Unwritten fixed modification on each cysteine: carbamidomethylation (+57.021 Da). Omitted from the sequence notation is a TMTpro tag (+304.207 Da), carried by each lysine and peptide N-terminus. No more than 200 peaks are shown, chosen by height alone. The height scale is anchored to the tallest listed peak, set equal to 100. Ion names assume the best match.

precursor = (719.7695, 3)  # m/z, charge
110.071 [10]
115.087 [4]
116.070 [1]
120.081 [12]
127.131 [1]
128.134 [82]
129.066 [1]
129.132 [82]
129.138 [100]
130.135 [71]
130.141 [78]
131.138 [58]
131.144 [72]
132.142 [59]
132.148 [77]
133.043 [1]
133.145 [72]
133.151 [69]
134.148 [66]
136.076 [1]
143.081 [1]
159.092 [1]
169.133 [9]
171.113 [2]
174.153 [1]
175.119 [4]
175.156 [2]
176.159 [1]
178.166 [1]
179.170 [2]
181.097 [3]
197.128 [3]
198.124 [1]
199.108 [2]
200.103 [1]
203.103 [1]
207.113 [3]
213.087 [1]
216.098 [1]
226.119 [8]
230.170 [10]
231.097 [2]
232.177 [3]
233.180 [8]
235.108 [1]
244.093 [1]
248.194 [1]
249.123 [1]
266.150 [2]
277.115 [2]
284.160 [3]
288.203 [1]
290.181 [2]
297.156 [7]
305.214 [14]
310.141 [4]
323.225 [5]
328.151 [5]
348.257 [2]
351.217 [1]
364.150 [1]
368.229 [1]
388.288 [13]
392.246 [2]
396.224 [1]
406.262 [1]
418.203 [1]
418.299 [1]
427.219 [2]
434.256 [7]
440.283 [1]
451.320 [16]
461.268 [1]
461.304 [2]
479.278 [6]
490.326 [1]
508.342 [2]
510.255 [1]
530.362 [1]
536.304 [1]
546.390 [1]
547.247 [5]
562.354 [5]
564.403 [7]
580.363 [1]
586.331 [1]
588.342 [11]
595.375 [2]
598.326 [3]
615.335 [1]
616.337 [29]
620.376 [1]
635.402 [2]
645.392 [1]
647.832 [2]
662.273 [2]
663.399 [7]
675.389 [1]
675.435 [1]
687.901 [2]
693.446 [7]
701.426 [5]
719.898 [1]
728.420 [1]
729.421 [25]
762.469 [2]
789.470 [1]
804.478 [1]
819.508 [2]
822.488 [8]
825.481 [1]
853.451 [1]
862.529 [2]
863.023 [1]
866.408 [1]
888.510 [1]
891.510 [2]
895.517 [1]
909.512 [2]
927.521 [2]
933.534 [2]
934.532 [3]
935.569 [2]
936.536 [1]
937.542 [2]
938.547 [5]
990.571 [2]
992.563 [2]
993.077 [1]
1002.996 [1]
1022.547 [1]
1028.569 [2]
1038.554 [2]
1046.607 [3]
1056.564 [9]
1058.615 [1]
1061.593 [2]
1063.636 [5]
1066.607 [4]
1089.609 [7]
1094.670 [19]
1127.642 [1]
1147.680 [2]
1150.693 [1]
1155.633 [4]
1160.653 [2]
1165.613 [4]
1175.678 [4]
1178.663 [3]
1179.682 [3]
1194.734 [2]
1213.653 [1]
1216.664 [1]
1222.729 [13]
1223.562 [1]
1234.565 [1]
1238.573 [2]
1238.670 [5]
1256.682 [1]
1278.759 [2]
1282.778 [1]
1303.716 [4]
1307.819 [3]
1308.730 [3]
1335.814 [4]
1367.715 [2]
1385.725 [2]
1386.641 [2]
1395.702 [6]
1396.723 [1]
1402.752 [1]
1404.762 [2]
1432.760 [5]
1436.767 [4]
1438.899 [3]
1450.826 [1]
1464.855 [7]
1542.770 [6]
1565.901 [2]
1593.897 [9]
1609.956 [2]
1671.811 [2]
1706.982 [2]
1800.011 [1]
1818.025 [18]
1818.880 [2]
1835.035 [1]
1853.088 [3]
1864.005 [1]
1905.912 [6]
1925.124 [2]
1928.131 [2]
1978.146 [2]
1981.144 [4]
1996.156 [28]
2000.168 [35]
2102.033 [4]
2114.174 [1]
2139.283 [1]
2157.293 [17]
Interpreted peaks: y1 +K 451.320, y2 +L 564.403, y3 +E 693.446, y4 +E 822.488, y5 +I 935.569, y6 +Q 1063.636, y7 +D 1178.663, y9++ +LK 862.529, b1 +E 434.256, b3++ +LK 490.326, b4 +D 1094.670, b5 +Q 1222.729, b6 +I 1335.814, b7 +E 1464.855, b8 +E 1593.897, b9 +L 1706.982, y2-H2O 546.390, y3-H2O 675.435, y4-H2O 804.478, y6-NH3 1046.607, y7-H2O 1160.653, a1 406.262, a5 1194.734, a6 1307.819, a8 1565.901, precursor 2157.293, cleaved tag 305.214, reporter 127.131, reporter 128.134, reporter 129.132, reporter 129.138, reporter 130.135, reporter 130.141, reporter 131.138, reporter 131.144, reporter 132.142, reporter 132.148, reporter 133.145, reporter 133.151, reporter 134.148
Peptide candidates: {"ELKDQIEELK": "99%"}
Molecular formula: C78[13C]21H168N16[15N]6O29 | Precursor error: -0.3 ppm | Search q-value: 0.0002 | Protein: Ecotropic viral integration site 5-like (Evi5l, A0A0G2K1A4) | Protein positions: 707-716

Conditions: Sample source (organism): Rattus norvegicus. Sample details: material: hippocampus; time: aged (70 weeks old at start); tmt mix: ethanol gavage and water gavage rats; fraction: 23. The peptides result from digestion with trypsin. The data come from Q Exactive HF.